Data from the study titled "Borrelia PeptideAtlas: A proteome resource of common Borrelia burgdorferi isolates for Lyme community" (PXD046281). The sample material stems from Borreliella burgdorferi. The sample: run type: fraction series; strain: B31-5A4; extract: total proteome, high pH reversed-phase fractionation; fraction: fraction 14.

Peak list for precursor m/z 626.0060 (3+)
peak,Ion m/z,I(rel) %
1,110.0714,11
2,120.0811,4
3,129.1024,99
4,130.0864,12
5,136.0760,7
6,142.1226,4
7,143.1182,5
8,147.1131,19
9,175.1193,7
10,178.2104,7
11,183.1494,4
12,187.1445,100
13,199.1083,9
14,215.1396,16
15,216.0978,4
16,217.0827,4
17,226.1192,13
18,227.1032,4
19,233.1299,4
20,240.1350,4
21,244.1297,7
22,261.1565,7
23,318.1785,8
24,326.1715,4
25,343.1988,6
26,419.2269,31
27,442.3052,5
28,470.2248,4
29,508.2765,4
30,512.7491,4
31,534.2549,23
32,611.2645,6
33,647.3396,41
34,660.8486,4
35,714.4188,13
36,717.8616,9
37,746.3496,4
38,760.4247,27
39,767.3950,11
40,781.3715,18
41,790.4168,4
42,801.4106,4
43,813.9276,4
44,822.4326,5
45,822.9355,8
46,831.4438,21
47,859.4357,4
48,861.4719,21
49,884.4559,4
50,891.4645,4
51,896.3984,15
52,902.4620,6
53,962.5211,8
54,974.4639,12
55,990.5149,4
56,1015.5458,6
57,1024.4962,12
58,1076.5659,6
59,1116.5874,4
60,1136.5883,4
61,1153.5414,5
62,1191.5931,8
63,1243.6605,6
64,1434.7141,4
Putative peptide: TIKVDKDNTTIIN(deam)TGNK - 0.99
Mods: deamidation on N13 | Elemental formula: C79H138N22O30 | Explained intensity: 70% | Backbone bonds with an ion: 14 of 16 | Measured neutral mass: 1874.996 Da | Stretches of unproven order: T1-I2, D5-K6
Matched peaks: a(2) at 187.1445, y(1)-H2O at 129.1024, y(6) at 647.3396, y(4) at 419.2269, y(7) at 760.4247, y(5) at 534.2549, y(15) 2+ at 831.4438, y(8) at 861.4719, y(1) at 147.1131, b(2) at 215.1396, y(1)-NH3 at 130.0864, y(14) 2+ at 767.3950, y(13) 2+ at 717.8616, y(3) at 318.1785, y(11) at 1191.5931, y(15)-NH3 2+ at 822.9355, y(9) at 962.5211, y(2) at 261.1565, y(2)-NH3 at 244.1297, y(10) at 1076.5659, KVD internal at 343.1988, b(9) at 1015.5458, b(4) at 442.3052, y(15)-H2O 2+ at 822.4326, b(10) at 1116.5874, b(9) 2+ at 508.2765, N(deam)T internal at 217.0827, NT internal at 216.0978, y(13) at 1434.7141